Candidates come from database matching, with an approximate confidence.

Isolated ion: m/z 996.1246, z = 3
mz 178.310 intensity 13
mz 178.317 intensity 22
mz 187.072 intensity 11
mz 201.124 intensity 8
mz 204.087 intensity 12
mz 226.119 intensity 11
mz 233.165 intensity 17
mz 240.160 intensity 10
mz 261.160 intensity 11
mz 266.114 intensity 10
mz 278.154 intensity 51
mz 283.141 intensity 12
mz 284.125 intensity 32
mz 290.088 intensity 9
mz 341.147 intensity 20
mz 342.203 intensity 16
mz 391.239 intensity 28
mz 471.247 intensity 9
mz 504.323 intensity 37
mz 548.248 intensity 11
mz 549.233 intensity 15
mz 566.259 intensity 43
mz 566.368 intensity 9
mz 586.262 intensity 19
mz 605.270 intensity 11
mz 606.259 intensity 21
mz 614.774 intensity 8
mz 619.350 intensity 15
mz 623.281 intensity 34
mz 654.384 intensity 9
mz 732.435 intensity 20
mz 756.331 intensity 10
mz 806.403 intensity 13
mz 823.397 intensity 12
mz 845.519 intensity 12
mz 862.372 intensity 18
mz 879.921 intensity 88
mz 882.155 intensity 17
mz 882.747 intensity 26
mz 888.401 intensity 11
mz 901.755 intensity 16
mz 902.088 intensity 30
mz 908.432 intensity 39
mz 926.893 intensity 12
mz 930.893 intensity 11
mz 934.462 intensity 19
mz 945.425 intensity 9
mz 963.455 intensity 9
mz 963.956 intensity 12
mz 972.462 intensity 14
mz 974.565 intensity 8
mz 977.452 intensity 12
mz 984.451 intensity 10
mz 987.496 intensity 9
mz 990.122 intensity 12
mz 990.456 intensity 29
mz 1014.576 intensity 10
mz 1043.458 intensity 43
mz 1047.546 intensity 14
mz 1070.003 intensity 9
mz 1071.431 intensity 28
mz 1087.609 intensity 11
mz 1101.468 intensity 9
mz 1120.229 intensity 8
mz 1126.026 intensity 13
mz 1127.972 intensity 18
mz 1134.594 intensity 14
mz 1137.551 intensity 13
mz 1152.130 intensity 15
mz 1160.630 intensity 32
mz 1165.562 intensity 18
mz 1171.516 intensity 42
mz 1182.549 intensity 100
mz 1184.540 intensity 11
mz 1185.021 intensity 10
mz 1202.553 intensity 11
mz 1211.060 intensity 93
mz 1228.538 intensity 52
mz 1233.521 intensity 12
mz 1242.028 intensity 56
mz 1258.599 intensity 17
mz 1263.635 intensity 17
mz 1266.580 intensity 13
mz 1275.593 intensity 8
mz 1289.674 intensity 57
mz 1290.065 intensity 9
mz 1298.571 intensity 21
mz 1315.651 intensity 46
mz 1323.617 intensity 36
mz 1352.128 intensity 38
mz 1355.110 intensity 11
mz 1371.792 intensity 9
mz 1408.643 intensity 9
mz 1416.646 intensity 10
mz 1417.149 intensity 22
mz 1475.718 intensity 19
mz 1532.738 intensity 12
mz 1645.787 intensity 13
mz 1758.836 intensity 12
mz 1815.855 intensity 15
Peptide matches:
1. GPEGPQGP[+15.9949]P[+15.9949]GHQGP[+15.9949]P[+15.9949]GPDEC[+57.0215]EILDIIMK (likely)
Precursor neutral mass: 2985.352 Da
Matched peaks: 1182.55 (y21 2+), 1211.06 (y22 2+), 879.92 (y15 2+), 1242.03 (b24 2+), 1228.54 (b13), 278.15 (y2), 1043.46 (b11), 566.26 (b6), 1171.52 (b12), 908.43 (y16 2+), 1352.13 (y25 2+), 504.32 (y4), 1323.62 (y24 2+), 623.28 (b7), 284.13 (b3), 902.09 (y25 3+ iso1), 990.46 (parent-NH3 3+), 1071.43 (b21 2+), 391.24 (y3), 1417.15 (y26 2+ iso1), 1298.57 (b25 2+), 606.26 (b7-NH3), 732.44 (y6), 341.15 (b4), 1475.72 (y12), 586.26 (b12 2+), 862.37 (b18 2+), 1127.97 (b22 2+), 1263.64 (y10), 342.20 (int ILD), 901.76 (y25 3+), 549.23 (b6-NH3), 619.35 (y5), 1815.86 (y16), 1134.59 (y9), 972.46 (y17 2+), 1645.79 (y14), 1126.03 (y20 2+), 1266.58 (y23-NH3 2+), 845.52 (y7), 1233.52 (b24-NH3 2+), 990.12 (parent-H2O 3+), 283.14 (int GPQ), 926.89 (b19 2+), 1758.84 (y15), 1532.74 (y13), 823.40 (y14 2+), 963.96 (y17-NH3 2+), 548.25 (b6-H2O), 226.12 (int PQ), 1355.11 (b26 2+), 187.07 (int EG), 605.27 (b7-H2O), 1202.55 (y22-NH3 2+), 266.11 (b3-H2O), 756.33 (b16 2+), 1416.65 (y26 2+), 1290.07 (b25-NH3 2+), 963.46 (y17-H2O 2+), 471.25 (int EILD), 614.77 (b13 2+), 974.57 (y8)

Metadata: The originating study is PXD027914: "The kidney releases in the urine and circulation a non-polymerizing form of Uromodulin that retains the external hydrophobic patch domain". Taxonomy: Homo sapiens. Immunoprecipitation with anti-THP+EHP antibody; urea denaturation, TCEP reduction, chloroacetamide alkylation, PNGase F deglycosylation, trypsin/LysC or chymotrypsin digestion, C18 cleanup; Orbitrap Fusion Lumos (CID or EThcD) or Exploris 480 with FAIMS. Experimental condition: method: Orbitrap Fusion Lumos, trypsin digest, EThcD. Digestion was done with trypsin. Fragmented by HCD.